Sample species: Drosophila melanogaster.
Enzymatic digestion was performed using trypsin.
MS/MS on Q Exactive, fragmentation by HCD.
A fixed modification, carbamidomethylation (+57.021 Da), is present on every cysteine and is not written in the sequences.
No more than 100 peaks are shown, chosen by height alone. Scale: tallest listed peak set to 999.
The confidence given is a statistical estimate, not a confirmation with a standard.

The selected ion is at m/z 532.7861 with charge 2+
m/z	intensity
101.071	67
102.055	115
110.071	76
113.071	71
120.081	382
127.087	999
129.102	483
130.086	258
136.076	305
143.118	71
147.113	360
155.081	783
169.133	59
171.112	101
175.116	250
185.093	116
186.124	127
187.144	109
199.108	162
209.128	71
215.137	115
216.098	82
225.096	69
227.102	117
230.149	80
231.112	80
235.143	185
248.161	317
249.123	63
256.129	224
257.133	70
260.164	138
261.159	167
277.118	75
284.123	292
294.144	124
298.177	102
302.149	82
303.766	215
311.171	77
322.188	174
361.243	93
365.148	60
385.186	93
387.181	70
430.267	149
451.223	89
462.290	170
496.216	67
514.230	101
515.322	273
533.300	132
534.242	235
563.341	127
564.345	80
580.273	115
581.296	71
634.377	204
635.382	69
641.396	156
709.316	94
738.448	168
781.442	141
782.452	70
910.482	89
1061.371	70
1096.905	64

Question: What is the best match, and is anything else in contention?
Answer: GPEFATTLTK
Assignment confidence: near certain

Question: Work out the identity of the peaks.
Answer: 147.113 is y1 | 248.161 is y2 | 361.243 is y3 | 462.290 is y4 | 563.341 is y5 | 634.377 is y6 | 781.442 is y7 | 910.482 is y8 | 155.081 is b2 | 284.123 is b3 | 129.102 is y1-H2O | 130.086 is y1-NH3 | 230.149 is y2-H2O | 127.087 is a2 | 256.129 is a3 | 187.144 is int(TL-CO) | 199.108 is int(PE-CO) | 215.137 is int(TL) | 227.102 is int(PE) | 249.123 is int(EF-CO) | 277.118 is int(EF) | 102.055 is immonium E | 120.081 is immonium F | 257.133 is a3 13C | 564.345 is y5 13C | 635.382 is y6 13C | 782.452 is y7 13C